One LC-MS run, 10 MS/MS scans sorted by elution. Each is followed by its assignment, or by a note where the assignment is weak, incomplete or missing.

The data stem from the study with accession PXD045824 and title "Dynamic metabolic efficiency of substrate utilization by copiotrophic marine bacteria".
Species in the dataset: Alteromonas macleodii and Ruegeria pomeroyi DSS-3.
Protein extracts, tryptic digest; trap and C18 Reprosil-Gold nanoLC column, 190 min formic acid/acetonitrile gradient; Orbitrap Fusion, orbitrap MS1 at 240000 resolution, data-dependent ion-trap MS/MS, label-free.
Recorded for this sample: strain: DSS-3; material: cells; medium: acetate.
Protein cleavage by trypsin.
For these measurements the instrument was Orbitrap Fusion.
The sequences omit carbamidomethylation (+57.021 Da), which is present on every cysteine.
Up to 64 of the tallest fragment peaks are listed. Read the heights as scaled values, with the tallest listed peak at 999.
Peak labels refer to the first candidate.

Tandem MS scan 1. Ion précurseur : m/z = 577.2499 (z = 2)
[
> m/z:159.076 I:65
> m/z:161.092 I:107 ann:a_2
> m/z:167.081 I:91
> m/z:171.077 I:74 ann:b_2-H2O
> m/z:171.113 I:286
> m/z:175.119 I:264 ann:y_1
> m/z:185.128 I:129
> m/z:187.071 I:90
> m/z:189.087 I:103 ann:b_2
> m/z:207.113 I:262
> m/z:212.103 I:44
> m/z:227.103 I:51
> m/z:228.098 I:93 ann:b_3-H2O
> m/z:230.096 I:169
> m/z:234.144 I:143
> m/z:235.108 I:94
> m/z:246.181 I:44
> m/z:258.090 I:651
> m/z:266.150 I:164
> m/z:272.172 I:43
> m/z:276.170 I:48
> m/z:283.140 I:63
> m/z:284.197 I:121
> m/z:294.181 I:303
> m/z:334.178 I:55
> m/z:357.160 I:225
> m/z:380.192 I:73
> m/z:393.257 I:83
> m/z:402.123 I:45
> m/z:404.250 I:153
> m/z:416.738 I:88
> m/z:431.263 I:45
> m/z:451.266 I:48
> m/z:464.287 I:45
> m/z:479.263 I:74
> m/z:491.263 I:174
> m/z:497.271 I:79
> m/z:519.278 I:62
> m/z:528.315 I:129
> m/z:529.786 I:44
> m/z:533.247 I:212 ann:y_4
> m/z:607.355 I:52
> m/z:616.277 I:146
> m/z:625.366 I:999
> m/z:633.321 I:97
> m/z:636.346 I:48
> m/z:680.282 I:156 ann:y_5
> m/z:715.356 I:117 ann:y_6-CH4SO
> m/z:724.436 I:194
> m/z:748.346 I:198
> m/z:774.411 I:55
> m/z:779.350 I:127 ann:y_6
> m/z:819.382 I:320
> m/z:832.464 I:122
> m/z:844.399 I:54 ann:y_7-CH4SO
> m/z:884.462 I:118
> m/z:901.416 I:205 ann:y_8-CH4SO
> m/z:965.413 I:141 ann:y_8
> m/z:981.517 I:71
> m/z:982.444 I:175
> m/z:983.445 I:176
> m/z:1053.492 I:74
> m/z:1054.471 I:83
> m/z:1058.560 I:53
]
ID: STGEVM[+15.9949]GWDR
Estimated confidence: probable
Competing matches: nothing close
Modified residues: oxidation on M6 | Measured neutral mass: 1152.485 Da
Another precursor seems to contribute: VAYADNDGISK/2 at m/z 576.78, with b_2 171.113, y_2 234.144, b_3 334.178, y_4 404.250, y_5 519.278, y_6 633.321, y_7 748.346, y_8 819.382, y_9 982.444

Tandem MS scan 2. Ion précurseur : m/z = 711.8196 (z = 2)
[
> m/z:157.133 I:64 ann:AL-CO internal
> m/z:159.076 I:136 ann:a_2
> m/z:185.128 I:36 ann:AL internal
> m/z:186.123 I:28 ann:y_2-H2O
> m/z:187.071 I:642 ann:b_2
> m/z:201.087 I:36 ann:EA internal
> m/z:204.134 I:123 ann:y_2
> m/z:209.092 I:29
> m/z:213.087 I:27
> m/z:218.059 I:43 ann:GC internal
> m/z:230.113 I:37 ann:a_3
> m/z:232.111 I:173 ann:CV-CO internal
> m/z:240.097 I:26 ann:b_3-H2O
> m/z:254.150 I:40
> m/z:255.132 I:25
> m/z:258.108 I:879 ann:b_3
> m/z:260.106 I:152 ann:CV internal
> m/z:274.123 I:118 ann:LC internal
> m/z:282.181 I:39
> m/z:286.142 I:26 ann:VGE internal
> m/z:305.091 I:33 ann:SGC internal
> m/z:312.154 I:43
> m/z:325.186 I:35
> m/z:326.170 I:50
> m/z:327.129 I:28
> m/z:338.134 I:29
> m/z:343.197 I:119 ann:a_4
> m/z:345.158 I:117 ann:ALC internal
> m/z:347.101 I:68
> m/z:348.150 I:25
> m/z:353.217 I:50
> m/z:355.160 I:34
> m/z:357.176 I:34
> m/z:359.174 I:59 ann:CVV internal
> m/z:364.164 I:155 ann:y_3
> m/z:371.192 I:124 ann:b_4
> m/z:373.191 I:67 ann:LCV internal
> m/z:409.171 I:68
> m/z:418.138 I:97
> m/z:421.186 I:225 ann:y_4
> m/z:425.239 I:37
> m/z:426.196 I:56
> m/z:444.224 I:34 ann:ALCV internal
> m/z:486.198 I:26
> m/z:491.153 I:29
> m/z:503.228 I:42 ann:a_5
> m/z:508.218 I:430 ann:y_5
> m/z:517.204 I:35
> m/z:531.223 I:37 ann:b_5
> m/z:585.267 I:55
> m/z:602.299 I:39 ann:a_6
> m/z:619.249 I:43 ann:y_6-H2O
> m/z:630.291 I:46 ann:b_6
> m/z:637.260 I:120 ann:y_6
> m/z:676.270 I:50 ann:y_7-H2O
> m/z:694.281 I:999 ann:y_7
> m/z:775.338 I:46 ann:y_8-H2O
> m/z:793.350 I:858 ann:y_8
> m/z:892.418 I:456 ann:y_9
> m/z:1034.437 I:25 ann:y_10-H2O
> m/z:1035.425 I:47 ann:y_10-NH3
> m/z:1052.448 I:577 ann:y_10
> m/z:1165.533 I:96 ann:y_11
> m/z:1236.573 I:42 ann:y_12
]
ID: GEALCVVGESGCGK
Estimated confidence: confident
Competing matches: nothing close
Modified residues: only the fixed ones | Measured neutral mass: 1421.625 Da

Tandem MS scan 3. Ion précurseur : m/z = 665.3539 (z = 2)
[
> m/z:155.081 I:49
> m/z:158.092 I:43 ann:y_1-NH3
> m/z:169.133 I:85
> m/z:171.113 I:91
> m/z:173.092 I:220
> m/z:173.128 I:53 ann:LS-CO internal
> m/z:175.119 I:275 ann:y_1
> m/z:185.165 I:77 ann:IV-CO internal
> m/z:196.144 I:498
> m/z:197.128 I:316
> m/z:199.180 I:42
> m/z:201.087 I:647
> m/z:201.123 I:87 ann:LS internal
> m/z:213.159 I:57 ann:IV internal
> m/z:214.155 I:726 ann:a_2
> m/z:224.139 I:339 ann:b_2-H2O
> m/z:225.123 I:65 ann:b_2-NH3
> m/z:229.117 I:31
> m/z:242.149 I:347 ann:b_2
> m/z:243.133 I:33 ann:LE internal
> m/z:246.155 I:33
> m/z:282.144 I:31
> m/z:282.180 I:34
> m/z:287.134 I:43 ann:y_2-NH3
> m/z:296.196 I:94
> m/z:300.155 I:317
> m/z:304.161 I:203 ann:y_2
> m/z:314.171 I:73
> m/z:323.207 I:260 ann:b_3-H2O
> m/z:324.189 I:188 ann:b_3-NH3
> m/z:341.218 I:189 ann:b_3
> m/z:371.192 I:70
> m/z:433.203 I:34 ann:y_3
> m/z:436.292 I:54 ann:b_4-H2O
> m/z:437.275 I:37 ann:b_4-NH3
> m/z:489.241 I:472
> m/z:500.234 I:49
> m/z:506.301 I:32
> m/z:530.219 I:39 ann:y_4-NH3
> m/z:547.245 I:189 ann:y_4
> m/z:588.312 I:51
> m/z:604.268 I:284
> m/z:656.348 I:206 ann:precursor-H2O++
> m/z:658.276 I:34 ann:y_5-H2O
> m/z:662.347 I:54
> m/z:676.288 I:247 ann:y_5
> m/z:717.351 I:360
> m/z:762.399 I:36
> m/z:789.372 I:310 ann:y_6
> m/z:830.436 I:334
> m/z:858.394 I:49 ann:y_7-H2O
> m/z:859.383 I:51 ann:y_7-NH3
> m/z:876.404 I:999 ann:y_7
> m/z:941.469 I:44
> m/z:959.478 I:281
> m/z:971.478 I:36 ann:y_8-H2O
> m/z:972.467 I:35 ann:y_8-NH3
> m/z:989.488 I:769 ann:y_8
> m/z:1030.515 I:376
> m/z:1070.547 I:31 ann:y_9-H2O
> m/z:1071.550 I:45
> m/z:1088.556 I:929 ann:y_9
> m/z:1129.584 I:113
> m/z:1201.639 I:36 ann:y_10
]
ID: QIVLSLENEER
Estimated confidence: confident
Competing matches: nothing close
Modified residues: none | Measured neutral mass: 1328.693 Da
Another precursor seems to contribute: AEVAELLDGQER/2 at m/z 665.33, with b_2 201.087, b_3 300.155, b_4 371.192, y_4 489.241, b_5 500.234, y_5 604.268, y_6 717.351, y_7 830.436, y_8 959.478, y_9 1030.515, y_10 1129.584

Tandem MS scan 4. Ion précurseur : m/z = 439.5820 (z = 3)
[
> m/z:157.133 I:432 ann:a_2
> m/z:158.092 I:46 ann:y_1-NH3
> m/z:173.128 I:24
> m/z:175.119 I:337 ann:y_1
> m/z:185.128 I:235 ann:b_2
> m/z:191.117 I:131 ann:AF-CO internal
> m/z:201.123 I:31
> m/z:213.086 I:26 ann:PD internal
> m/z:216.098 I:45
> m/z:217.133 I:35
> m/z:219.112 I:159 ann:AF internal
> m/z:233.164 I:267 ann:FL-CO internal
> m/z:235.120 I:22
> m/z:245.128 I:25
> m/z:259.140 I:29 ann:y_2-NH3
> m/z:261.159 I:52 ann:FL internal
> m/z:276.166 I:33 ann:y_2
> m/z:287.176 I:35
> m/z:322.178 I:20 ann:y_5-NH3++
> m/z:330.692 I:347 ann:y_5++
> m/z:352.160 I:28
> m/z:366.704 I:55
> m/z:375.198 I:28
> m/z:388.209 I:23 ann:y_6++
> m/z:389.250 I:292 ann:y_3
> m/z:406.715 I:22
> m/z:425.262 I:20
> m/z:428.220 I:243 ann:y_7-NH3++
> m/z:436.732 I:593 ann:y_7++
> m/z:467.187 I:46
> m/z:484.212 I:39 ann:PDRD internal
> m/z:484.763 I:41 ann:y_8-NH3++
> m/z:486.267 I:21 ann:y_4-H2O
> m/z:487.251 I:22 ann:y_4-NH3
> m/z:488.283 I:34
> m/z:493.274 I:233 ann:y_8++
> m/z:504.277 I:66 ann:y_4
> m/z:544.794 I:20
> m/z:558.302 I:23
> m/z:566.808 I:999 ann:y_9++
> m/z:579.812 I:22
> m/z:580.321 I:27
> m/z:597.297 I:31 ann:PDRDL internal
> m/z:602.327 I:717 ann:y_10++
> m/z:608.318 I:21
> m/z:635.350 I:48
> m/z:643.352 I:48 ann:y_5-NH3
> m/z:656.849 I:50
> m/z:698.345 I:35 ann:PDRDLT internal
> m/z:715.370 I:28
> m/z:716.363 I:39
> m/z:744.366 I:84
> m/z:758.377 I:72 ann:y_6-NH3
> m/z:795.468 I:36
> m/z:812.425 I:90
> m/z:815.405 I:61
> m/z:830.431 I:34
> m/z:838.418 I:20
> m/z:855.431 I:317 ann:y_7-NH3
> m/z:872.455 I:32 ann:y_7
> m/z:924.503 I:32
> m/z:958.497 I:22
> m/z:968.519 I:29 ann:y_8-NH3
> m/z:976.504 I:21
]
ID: LAFLPDRDLTR
Estimated confidence: confident
Competing matches: nothing close
Modified residues: none | Measured neutral mass: 1315.724 Da

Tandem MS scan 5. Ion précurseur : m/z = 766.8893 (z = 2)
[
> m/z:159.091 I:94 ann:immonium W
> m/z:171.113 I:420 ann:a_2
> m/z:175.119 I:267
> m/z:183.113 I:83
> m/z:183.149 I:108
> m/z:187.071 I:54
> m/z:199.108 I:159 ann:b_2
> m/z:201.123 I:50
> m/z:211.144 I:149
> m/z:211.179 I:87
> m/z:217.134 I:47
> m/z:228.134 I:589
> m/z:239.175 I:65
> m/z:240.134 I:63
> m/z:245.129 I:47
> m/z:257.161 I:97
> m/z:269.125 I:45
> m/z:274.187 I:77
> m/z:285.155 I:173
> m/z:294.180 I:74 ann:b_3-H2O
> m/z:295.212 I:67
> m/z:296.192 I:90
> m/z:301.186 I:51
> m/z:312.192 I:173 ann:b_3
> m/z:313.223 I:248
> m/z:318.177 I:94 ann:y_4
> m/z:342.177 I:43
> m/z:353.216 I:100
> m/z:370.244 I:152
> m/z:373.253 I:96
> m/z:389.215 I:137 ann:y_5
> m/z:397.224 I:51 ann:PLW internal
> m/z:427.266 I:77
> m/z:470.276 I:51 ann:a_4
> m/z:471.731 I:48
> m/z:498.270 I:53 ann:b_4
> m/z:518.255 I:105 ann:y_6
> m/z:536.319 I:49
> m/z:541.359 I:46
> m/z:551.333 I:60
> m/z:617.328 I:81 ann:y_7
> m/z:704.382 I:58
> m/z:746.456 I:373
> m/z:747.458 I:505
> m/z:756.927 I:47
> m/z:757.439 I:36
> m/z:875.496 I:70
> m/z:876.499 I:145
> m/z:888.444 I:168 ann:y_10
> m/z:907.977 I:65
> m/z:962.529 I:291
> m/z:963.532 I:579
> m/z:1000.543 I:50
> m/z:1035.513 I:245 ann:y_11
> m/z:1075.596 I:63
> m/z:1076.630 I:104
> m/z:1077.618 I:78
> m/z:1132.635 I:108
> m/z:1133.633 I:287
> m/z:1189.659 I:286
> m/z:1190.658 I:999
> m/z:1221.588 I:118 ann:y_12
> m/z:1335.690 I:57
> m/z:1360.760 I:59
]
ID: TPLWFGDVVEAGGGK
Estimated confidence: confident
Competing matches: nothing close
Modified residues: none | Measured neutral mass: 1531.764 Da
Another precursor seems to contribute: GLGIGGLSEPLYVVR/2 at m/z 765.44, with y_1 175.119, b_3 228.134, y_2 274.187, y_3 373.253, y_4 536.319, y_6 746.456, y_7 875.496, y_8 962.529, y_10 1132.635, y_11 1189.659

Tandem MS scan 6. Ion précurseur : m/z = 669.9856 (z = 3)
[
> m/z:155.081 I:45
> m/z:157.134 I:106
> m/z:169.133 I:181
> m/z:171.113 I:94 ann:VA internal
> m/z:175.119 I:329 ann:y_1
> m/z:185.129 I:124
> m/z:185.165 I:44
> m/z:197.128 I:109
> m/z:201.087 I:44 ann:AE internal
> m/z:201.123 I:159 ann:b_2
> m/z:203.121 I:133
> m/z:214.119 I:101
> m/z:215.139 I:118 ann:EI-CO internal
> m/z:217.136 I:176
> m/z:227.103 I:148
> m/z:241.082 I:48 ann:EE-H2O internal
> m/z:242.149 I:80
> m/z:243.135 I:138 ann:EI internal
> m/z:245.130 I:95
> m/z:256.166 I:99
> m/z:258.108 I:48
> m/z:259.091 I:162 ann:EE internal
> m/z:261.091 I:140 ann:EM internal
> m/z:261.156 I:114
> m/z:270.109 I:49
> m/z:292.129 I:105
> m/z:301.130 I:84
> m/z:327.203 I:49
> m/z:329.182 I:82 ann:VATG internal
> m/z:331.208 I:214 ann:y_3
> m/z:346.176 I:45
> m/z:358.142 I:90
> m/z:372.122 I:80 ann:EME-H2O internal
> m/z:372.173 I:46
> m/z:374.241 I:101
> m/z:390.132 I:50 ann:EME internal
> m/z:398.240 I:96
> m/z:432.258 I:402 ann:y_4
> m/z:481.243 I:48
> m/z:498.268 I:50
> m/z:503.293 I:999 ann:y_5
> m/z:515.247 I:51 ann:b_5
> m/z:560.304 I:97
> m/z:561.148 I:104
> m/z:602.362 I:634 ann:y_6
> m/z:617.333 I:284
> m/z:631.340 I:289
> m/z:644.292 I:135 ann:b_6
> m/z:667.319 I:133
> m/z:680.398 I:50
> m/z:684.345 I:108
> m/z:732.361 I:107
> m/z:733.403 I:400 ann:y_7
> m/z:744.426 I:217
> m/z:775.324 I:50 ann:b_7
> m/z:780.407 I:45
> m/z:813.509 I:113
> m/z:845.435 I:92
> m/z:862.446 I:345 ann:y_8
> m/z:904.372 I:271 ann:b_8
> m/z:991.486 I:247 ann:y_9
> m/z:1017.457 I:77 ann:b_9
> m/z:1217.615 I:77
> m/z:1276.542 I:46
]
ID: LSDQAEMEIEEMVATGVR
Estimated confidence: confident
Competing matches: nothing close
Modified residues: none | Measured neutral mass: 2006.935 Da

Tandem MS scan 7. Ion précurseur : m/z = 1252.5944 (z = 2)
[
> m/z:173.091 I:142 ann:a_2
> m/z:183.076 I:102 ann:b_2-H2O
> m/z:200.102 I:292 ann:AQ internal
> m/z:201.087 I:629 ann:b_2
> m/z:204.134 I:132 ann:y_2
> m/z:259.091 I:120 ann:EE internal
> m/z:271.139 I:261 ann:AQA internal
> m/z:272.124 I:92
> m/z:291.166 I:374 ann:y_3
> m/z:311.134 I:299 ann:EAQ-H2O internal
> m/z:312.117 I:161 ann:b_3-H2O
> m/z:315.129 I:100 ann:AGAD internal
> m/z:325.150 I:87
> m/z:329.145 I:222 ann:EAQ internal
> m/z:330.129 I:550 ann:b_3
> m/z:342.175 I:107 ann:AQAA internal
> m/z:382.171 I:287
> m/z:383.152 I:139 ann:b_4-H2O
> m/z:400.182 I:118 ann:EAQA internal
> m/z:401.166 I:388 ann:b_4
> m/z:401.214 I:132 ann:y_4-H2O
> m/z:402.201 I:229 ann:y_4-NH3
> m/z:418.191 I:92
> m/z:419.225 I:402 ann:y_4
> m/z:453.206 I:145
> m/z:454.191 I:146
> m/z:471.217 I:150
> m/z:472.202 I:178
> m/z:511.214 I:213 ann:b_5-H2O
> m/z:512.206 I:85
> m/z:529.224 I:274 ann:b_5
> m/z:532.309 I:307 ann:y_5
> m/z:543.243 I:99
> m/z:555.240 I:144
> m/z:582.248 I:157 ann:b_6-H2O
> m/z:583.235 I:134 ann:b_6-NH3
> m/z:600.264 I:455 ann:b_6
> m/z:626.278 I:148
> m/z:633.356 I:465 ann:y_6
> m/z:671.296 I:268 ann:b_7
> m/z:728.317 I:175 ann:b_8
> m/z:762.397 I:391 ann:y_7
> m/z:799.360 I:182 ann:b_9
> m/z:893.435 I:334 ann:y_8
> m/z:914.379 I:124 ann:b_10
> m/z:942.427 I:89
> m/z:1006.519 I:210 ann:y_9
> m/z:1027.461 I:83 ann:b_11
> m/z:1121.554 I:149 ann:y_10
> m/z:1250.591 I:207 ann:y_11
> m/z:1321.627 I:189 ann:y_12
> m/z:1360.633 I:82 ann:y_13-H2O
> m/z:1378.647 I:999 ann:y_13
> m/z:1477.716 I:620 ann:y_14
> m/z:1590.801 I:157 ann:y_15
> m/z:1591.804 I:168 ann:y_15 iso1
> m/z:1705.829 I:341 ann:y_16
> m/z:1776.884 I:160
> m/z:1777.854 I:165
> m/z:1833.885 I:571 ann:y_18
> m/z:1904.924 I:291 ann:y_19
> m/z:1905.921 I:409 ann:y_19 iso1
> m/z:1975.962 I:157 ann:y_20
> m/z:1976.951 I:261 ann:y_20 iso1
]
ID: AEEAQAAGADIVGAEDLMETIQSGK
Estimated confidence: confident
Competing matches: nothing close
Modified residues: none | Measured neutral mass: 2503.174 Da

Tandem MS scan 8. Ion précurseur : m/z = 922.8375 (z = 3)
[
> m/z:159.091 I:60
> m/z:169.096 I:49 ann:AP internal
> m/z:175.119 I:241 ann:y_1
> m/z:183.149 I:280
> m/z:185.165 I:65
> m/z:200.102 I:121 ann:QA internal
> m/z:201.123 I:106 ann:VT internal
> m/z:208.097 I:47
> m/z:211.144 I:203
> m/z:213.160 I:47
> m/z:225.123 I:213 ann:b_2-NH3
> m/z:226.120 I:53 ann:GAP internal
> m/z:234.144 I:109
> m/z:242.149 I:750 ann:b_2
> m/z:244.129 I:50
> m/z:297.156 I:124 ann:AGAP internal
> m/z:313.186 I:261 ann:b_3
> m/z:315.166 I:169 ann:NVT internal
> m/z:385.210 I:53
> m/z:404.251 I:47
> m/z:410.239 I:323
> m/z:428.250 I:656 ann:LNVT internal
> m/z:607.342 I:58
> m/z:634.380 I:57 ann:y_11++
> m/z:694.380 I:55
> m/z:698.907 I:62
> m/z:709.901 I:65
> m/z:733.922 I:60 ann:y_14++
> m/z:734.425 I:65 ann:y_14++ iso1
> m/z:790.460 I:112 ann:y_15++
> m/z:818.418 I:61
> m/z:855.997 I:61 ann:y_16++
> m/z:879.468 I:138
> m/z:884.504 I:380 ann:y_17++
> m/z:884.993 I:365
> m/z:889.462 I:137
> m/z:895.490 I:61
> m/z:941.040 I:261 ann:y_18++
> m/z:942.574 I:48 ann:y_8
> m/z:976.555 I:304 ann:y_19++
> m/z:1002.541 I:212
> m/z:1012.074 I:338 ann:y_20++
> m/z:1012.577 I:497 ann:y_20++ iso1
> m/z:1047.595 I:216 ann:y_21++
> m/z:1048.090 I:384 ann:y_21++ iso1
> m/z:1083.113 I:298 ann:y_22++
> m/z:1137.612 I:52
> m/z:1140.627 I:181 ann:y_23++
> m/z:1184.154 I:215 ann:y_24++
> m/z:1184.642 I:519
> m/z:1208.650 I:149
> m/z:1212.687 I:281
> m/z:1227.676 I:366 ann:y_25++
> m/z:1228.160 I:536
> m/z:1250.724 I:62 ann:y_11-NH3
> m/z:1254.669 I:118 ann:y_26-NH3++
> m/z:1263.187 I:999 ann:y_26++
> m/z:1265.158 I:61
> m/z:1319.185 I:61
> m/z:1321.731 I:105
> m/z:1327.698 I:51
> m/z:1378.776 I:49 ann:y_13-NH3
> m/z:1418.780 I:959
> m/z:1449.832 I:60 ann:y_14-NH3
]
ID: IQASSDAAAALGMLAGAPVELNVTALRR
Estimated confidence: confident
Competing matches: nothing close
Modified residues: none | Measured neutral mass: 2765.491 Da

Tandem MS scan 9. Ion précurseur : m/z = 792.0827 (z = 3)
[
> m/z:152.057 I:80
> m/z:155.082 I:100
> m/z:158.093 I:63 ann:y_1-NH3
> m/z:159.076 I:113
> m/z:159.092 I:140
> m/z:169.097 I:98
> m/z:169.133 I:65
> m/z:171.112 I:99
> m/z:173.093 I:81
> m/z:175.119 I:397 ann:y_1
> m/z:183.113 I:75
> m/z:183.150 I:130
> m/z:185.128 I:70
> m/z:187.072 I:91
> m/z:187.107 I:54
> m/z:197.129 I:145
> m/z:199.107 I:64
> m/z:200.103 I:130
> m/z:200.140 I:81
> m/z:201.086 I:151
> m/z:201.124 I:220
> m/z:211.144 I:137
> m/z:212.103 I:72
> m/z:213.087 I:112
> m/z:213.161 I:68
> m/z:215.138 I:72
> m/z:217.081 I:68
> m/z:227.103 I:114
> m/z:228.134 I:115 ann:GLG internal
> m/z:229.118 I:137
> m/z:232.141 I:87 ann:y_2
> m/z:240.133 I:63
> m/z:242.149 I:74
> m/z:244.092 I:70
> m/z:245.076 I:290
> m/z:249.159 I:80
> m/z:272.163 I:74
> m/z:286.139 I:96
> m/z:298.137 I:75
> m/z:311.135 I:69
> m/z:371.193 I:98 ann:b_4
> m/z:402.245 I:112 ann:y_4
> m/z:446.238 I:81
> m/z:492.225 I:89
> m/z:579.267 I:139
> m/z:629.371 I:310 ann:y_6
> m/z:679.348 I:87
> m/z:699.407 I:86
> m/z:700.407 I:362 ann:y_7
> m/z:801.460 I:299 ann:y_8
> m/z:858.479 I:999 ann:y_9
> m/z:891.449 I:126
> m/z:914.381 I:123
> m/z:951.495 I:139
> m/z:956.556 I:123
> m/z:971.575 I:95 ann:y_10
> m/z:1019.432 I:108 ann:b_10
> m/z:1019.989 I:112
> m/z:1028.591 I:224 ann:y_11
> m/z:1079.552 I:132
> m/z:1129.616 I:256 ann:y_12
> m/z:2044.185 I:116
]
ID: AALDEGMTTEILTGLGTANLGLGR
Estimated confidence: possible
Competing matches: AALDEGMTTEILTGIGTANLGLGR, possible
The I/L forms fit the peaks equally well.
Measured neutral mass: 2373.226 Da

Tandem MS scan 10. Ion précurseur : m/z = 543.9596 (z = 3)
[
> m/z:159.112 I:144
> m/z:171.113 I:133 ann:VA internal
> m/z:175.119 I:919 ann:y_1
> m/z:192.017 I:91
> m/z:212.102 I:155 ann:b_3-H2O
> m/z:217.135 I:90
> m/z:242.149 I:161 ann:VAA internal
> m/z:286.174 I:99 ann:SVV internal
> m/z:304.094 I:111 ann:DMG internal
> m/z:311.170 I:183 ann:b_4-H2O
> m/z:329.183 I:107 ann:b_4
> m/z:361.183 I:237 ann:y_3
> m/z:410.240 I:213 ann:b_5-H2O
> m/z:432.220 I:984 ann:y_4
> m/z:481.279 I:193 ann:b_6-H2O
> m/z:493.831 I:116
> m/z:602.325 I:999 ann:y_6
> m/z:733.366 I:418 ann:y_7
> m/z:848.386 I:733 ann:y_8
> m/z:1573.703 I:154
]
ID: AASVVAALVDMGLAADR
Estimated confidence: probable
Competing matches: nothing close
Modified residues: none | Measured neutral mass: 1628.857 Da